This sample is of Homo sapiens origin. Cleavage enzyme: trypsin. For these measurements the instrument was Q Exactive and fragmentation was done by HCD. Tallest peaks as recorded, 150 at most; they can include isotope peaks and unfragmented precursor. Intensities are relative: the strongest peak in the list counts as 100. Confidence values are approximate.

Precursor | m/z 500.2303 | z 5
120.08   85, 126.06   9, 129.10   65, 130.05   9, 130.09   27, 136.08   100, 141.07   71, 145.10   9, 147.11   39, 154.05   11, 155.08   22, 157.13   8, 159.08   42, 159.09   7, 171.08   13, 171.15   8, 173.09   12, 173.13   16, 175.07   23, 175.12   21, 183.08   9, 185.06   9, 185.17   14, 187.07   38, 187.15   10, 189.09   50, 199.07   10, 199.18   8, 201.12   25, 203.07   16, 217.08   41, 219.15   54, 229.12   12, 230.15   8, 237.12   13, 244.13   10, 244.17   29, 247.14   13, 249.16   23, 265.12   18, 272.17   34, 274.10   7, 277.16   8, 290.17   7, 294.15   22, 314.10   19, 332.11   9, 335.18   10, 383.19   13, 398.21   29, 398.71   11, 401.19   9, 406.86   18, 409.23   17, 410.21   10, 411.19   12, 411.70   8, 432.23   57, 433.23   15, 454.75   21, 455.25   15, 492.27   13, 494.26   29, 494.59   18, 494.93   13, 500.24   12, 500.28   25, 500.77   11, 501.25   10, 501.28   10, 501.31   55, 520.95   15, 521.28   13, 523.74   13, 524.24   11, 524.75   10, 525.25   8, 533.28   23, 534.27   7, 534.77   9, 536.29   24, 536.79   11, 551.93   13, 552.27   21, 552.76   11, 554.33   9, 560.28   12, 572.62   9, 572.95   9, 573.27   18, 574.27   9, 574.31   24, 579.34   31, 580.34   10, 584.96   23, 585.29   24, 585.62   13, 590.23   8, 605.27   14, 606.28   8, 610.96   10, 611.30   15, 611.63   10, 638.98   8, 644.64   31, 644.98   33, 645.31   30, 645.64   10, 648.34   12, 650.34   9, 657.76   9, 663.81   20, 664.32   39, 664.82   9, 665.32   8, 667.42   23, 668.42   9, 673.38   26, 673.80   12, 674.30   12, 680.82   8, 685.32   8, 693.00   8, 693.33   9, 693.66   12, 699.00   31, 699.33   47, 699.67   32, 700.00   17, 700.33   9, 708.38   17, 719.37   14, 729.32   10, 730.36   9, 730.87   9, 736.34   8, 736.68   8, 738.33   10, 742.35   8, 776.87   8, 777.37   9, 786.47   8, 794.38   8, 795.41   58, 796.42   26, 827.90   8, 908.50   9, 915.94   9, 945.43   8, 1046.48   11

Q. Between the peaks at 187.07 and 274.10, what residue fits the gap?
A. gap=87.03; residue=serine (S); residue mass=87.03

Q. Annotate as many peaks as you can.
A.
y1-H2O: 129.10
y1-NH3: 130.09
immonium Y: 136.08
y1: 147.11
a2: 159.08
b2: 187.07
b3: 274.10
DSE-H2O internal: 314.10
DSE internal: 332.11
y3: 335.18
y7++: 401.19
y4: 432.23
y4 iso1: 433.23
y10++: 523.74
y10++ iso1: 524.24
y10++ iso2: 524.75
y10++ iso3: 525.25
y5: 533.28
y15+++: 572.62
y15+++ iso1: 572.95
y11++: 605.27
y16+++: 610.96
y16+++ iso1: 611.30
y16+++ iso2: 611.63
y17+++: 644.64
y17+++ iso1: 644.98
y17+++ iso2: 645.31
y17+++ iso3: 645.64
y6: 664.32
y6 iso1: 665.32
y12++: 673.80
y12++ iso1: 674.30
y18+++: 699.00
y18+++ iso1: 699.33
y18+++ iso2: 699.67
y18+++ iso3: 700.00
y13-NH3++: 729.32
y14++: 794.38
y16++: 915.94
y9: 945.43
y10: 1046.48

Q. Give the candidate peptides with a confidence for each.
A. ADSEYTDKLQHYTSGHMTPGMK
Probability: 99%
Close rivals: none

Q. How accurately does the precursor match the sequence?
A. By calculation the m/z is 500.2283, which means an error of +4.1 ppm.